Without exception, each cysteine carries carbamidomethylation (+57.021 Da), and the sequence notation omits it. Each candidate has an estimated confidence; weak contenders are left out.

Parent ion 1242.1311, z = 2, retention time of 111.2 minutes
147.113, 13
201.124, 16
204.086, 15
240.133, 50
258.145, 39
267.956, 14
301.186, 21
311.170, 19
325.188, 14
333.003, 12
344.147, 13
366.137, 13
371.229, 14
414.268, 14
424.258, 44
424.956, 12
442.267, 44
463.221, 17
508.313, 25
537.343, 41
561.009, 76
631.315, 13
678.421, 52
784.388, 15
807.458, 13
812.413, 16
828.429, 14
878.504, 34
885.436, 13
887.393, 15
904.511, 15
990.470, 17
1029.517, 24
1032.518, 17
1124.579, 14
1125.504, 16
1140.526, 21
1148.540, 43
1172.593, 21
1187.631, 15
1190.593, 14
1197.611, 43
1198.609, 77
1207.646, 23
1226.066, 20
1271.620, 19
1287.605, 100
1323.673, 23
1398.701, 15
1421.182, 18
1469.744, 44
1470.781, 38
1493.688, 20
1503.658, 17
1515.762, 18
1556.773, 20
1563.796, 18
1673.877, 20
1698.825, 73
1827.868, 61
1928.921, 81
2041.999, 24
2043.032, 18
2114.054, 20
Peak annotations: y17 at 1928.921, y15 at 1698.825, y16 at 1827.868, y6 at 678.421, b3-H2O at 240.133, y13 at 1469.744, b5-H2O at 424.258, b5 at 442.267, b6-H2O at 537.343, b3 at 258.145, y8 at 878.504, y4 at 508.313, y18 at 2041.999, y11 at 1207.646, y14-NH3(2+) at 784.388, b4 at 371.229, y1 at 147.113, y7 at 807.458
First choice: GTVLALTENN[Deamidated]FDDTIAEGITFIK (prob. 0.65) / GTVLALTEN[Deamidated]NFDDTIAEGITFIK (prob. 0.30)
Source protein: Thioredoxin domain-containing protein 5 (TXNDC5, Q8NBS9) | Protein positions: 322-344 | Species: Homo sapiens | Measured neutral mass: 2482.248 Da

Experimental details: Species sampled: Homo sapiens. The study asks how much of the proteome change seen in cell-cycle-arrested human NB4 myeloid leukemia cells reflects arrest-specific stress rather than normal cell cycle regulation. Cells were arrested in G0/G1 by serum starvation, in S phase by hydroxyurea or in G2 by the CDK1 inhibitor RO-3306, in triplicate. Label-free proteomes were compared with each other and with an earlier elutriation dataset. Recorded for this sample: strain: NB4; material: cells; medium: RPMI-1640; method: label-free nanoLC-MS/MS, Q Exactive, Top10 HCD. Proteins were proteolysed with trypsin. The peptide ions were fragmented by HCD.